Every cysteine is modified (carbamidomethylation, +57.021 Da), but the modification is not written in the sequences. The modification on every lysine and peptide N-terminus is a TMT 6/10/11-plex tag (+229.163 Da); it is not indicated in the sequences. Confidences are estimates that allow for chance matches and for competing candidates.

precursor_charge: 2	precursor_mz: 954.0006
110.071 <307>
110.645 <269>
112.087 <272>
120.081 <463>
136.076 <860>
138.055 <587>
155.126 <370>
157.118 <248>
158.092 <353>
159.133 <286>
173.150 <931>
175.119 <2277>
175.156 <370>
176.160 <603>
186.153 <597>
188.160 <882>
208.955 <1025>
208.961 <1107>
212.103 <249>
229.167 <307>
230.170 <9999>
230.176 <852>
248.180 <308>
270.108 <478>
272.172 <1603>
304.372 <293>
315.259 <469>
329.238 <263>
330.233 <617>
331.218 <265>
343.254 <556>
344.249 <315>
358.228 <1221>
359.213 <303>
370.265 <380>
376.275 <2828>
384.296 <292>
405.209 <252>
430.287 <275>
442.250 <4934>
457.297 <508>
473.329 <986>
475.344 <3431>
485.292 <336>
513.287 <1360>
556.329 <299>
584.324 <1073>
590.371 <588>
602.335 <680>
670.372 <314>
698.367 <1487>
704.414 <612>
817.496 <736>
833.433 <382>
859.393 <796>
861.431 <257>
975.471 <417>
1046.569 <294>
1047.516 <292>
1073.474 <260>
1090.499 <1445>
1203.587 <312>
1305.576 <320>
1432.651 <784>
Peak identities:
| m/z | ion |
|---|---|
| 376.275 | y(1) |
| 475.344 | y(2) |
| 590.371 | y(3) |
| 704.414 | y(4) |
| 817.496 | y(5) |
| 1046.569 | y(7) |
| 442.250 | b(2) |
| 513.287 | b(3) |
| 584.324 | b(4) |
| 698.367 | b(5) |
| 861.431 | b(6) |
| 975.471 | b(7) |
| 1090.499 | b(8) |
| 1203.587 | b(9) |
| 1432.651 | b(11) |
| 1073.474 | b(8)-NH3 |
| 485.292 | a(3) |
| 556.329 | a(4) |
| 670.372 | a(5) |
| 833.433 | a(6) |
| 136.076 | immonium Y |
| 230.170 | tag ion |
Assignment: PDAANYNDINDVK, probability 99%
Cleavages seen: 11 of 12
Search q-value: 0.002
Protein's organism: Homo sapiens
Cleavage: one end was not made by the enzyme

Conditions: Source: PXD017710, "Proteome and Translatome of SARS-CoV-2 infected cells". Sampled organism(s): Homo sapiens. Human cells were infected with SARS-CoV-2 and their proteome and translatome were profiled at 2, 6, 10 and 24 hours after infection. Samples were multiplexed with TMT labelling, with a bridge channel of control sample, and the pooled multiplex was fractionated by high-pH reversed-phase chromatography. Conditions of this sample: run type: fraction series; material: cells; fraction: 2. Proteolysis: trypsin. For these measurements the instrument was Q Exactive HF and fragmentation was done by HCD.